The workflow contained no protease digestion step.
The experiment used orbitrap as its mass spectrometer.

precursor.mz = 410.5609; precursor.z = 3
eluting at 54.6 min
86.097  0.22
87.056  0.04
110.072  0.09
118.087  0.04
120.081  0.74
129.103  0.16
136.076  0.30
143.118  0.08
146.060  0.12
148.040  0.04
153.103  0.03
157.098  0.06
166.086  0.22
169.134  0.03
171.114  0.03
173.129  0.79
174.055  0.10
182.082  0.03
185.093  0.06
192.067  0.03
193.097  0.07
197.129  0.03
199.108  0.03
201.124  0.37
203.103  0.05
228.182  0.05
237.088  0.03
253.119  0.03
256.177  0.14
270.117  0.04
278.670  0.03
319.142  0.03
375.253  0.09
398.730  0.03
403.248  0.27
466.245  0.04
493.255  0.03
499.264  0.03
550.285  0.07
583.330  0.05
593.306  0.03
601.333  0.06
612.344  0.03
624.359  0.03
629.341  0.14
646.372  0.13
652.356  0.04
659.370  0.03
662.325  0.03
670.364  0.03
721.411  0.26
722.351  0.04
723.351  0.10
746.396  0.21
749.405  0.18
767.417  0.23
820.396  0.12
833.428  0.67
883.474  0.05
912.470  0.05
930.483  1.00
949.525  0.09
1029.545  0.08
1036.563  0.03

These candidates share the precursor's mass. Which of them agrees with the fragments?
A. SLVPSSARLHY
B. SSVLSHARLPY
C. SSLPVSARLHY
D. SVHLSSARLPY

A, SLVPSSARLHY.

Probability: 99%
Identified fragments: L/I immonium at 86.097, H immonium at 110.072, Y immonium at 136.076, internal-PS-CO at 157.098, internal-VP-CO at 169.134, a2 at 173.129, y1 at 182.082, internal-PS at 185.093, internal-VP at 197.129, b2 at 201.124, y2 at 319.142, internal-PSSAR at 499.264, y5 at 659.370, y6 at 746.396, y7 at 833.428, y8-H2O at 912.470, y8 at 930.483, y9 at 1029.545